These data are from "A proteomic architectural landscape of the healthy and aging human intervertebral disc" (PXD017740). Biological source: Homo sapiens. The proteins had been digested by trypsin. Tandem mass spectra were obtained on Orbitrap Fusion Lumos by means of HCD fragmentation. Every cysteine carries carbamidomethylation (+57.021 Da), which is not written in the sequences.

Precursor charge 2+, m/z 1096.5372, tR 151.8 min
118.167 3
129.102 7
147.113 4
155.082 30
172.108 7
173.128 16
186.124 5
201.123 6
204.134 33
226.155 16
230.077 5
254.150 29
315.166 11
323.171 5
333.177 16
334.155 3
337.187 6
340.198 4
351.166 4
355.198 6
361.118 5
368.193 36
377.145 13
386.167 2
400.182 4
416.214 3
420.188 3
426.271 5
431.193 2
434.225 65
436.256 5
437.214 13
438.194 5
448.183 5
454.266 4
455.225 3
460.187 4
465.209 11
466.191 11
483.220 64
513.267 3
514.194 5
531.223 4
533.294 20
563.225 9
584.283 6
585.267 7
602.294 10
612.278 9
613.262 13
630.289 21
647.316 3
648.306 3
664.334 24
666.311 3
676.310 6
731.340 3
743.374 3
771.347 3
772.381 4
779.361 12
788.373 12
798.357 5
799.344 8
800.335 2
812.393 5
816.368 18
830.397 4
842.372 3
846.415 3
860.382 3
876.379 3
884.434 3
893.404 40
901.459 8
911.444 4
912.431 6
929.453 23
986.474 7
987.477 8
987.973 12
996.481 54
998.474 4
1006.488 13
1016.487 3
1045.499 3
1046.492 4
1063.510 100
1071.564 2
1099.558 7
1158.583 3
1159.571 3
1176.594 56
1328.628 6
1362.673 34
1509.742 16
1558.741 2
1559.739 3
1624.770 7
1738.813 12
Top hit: SLPGVNDFWLGINDMVTEGK [0.99]
Molecular formula: C98H150N24O31S
Calculated monoisotopic mass: 2191.0620 Da
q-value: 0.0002
Protein match: C-type lectin domain family 3 member A (CLEC3A, O75596)
Protein positions: 121-140
Taxon: Homo sapiens
Neutral mass: 2191.060 Da
Residues the ladder does not order: S1-L2, P3-G4
Peak identities:
1063.510: y10
434.225: y4
483.220: int. PGVND
1176.594: y11
996.481: y18++
893.404: y8
368.193: int. PGVN
1362.673: y12
204.134: y2
155.082: int. PG
254.150: int. PGV
664.334: y6
630.289: int. PGVNDF
533.294: y5
173.128: a2
1509.742: y13
333.177: y3
1006.488: y9
377.145: int. NDF
779.361: y7
1738.813: y15
987.973: y18-NH3++
315.166: y3-H2O
563.225: int. NDFW
987.477: y18-H2O++
1624.770: y14
129.102: y1-H2O
337.187: b4-H2O
201.123: b2
355.198: b4
812.393: b8-H2O
436.256: b5-H2O
230.077: int. ND
186.124: y2-H2O
426.271: a5
361.118: int. NDM
454.266: b5
147.113: y1
998.474: b9-H2O
460.187: int. NDMV
400.182: int. GIND
1046.492: y10-NH3
1045.499: y10-H2O
876.379: y8-NH3
1016.487: b9
416.214: y4-H2O
1159.571: y11-NH3
666.311: b7-NH3
334.155: int. FW
1158.583: y11-H2O
386.167: int. GVND